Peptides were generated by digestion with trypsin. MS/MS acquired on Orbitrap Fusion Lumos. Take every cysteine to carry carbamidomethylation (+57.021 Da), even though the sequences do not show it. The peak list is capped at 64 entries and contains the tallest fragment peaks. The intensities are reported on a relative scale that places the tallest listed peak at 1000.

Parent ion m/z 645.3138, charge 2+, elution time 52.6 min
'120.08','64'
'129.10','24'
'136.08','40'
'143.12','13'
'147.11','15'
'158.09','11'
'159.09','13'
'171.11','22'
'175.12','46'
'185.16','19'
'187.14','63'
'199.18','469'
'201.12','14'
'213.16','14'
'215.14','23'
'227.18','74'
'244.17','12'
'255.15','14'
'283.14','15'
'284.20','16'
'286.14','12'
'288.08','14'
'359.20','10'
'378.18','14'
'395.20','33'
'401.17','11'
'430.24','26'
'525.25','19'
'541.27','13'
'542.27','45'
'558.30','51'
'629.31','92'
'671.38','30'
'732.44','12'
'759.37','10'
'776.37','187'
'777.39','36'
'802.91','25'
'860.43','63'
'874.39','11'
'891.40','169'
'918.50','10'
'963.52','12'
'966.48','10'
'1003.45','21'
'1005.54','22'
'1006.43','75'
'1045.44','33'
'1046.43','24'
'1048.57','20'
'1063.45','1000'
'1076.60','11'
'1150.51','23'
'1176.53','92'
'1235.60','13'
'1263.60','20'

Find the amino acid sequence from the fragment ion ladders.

For the precursor at m/z 645.3138 in charge state 2+, the neutral mass is 1288.613 Da.

In the y series, reading runs from the C-terminus and begins at water plus a proton (19.018):
y1 175.12: +156.10 = R
y3 395.20: +220.08 = a gap (could be G + Y, in either order)
y4 542.27: +147.07 = F
y5 629.31: +87.04 = S
y6 776.37: +147.06 = F
y7 891.40: +115.03 = perhaps D
y8 1006.43: +115.03 = perhaps D
y9 1063.45: +57.02 = G
y10 1176.53: +113.08 = L/I
The whole peptide (MH+) lies 113.09 above the last y ion, matching L/I

b ladder from the N-terminus, baseline proton = 1.007:
b2 227.18: +226.17 = perhaps L/I + L/I
b3 284.20: +57.02 = G

Result: LLG(115.03 Da)(115.03 Da)FSF(220.08 Da)R, incomplete where a mass is shown. Read L as L or I.

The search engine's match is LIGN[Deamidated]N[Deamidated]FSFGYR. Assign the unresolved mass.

N[Deamidated] accounts for the 115.03 gap (calc. 115.027).
N[Deamidated] accounts for the 115.03 gap (calc. 115.027).
GY accounts for the 220.08 gap (calc. 220.085).
Its calculated mass is 1288.609 Da, and the precursor gives 1288.613.

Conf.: near certain
Peak identities:
ion	m/z
y1	175.12
y3	395.20
y4	542.27
y5	629.31
y6	776.37
y7	891.40
y8	1006.43
y9	1063.45
y10	1176.53
b2	227.18
b3	284.20
y1-NH3	158.09
y3-NH3	378.18
y4-NH3	525.25
y9-H2O	1045.44
y9-NH3	1046.43
a2	199.18
internal IG-CO	143.12
internal IG	171.11
internal IGN[Deamidated]	286.14
internal GN[Deamidated]N[Deamidated]	288.08
internal IGN[Deamidated]N[Deamidated]	401.17
imm. F	120.08
imm. Y	136.08